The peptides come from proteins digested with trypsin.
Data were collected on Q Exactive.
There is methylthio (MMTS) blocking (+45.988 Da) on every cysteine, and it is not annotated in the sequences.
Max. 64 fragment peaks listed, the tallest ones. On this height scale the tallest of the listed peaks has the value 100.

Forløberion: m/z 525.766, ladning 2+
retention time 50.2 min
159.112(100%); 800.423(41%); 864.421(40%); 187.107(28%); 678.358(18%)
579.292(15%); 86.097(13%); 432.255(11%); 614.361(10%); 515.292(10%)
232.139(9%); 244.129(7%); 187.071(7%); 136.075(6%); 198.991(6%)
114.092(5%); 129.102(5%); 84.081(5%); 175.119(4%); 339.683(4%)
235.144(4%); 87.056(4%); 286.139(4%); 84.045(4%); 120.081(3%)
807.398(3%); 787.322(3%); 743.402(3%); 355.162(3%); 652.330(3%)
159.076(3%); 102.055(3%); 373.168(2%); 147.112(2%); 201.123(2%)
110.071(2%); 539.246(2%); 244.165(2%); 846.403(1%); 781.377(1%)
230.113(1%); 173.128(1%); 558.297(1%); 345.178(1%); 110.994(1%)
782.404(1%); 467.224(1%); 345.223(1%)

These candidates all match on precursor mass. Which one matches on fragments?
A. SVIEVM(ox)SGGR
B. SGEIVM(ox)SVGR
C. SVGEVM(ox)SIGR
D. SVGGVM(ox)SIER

Candidate C. Matched fragment ions of the b and y series: 4 for A, 2 for B, 12 for C and 5 for D.

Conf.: 99%
Explained peaks:
| m/z | ion |
|---|---|
| 84.045 | Imm-E-H2O |
| 86.097 | Imm-L/I |
| 102.055 | Imm-E |
| 159.076 | internal-GE-CO |
| 159.112 | a2 |
| 173.128 | internal-SI-CO |
| 175.119 | y1 |
| 187.071 | internal-GE |
| 187.107 | b2 |
| 201.123 | internal-SI |
| 232.139 | y2 |
| 244.129 | b3 |
| 286.139 | internal-VGE |
| 339.683 | y6 2+ |
| 345.178 | a4 |
| 345.223 | y3 |
| 355.162 | b4-H2O |
| 373.168 | b4 |
| 432.255 | y4 |
| 515.292 | y5-CH4SO |
| 579.292 | y5 |
| 614.361 | y6-CH4SO |
| 678.358 | y6 |
| 743.402 | y7-CH4SO |
| 800.423 | y8-CH4SO |
| 807.398 | y7 |
| 846.403 | y8-H2O |
| 864.421 | y8 |